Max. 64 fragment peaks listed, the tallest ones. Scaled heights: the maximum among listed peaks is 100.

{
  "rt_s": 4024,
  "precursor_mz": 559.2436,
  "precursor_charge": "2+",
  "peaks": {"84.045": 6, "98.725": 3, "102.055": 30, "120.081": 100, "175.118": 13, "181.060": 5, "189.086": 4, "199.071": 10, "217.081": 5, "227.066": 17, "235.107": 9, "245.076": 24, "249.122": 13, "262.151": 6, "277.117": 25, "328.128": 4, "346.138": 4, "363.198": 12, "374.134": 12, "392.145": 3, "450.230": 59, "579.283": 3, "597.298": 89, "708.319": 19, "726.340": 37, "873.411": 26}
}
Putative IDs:
#1 EDFEFSTSR [0.99]
Formula: C48H68N12O19 | Calculated monoisotopic mass: 1116.4724 Da | Matched intensity: 92% | Backbone bonds with an ion: 7 of 8 | Organism: Chlamydomonas reinhardtii | Precursor neutral mass: 1116.473 Da | Order not fixed by the main ion series: E1-D2
Peak identities:
| m/z | ion |
|---|---|
| 175.118 | y1 |
| 262.151 | y2 |
| 363.198 | y3 |
| 450.230 | y4 |
| 597.298 | y5 |
| 726.340 | y6 |
| 873.411 | y7 |
| 245.076 | b2 |
| 392.145 | b3 |
| 579.283 | y5-18 |
| 227.066 | b2-18 |
| 374.134 | b3-18 |
| 102.055 | a1 |
| 217.081 | a2 |
| 189.086 | int ST |
| 235.107 | int FS |
| 249.122 | int FE-28 |
| 277.117 | int FE |
| 84.045 | imm. E-18 |
| 120.081 | imm. F |

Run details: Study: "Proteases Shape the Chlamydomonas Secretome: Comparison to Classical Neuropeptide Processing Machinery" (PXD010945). The sample was obtained from Chlamydomonas reinhardtii. Sample details: material: soluble secretome of mating gametes; extract: SDS-PAGE gel slice, tryptic digest. Protein digestion was performed with trypsin. Measurements were performed with Orbitrap Fusion as the instrument.